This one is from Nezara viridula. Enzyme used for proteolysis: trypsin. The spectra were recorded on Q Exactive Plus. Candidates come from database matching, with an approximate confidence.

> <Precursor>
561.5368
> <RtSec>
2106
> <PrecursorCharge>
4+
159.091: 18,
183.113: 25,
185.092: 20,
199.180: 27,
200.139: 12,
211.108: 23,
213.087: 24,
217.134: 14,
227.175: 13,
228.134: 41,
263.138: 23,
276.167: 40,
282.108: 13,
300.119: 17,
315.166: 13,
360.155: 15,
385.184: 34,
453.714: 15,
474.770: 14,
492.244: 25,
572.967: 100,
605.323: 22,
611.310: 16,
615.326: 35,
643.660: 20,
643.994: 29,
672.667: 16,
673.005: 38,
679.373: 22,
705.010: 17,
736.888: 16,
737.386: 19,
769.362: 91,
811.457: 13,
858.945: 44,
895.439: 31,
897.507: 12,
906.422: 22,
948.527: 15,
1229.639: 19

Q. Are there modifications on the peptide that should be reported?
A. No.

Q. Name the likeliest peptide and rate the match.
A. {"LNSPDPFDKPLIHPNYYGR": "high"}

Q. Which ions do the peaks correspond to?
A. {"internal SP": 185.092, "internal LI-28": 199.180, "a2": 200.139, "b2-17": 211.108, "internal PD": 213.087, "internal LI": 227.175, "b2": 228.134, "internal SPD-18": 282.108, "internal SPD": 300.119, "b3": 315.166, "internal DPF": 360.155, "y6^2": 385.184, "y7^2": 453.714, "y14^3": 572.967, "y15^3": 611.310, "y10^2": 615.326, "y16^3": 643.660, "y16^3 isotope": 643.994, "y17^3": 672.667, "y11^2": 679.373, "y12^2": 736.888, "y12^2 isotope": 737.386, "y6": 769.362, "y14^2": 858.945, "y7": 906.422, "y10": 1229.639}

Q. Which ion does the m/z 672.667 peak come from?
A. At m/z 672.667 the ion is y17^3, which denotes the last 17 residues (SPDPFDKPLIHPNYYGR), charge 3+.

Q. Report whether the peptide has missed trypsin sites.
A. Zero missed sites.

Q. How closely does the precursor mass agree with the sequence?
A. The theoretical value, m/z 561.5366, yields a relative error of +0.4 ppm.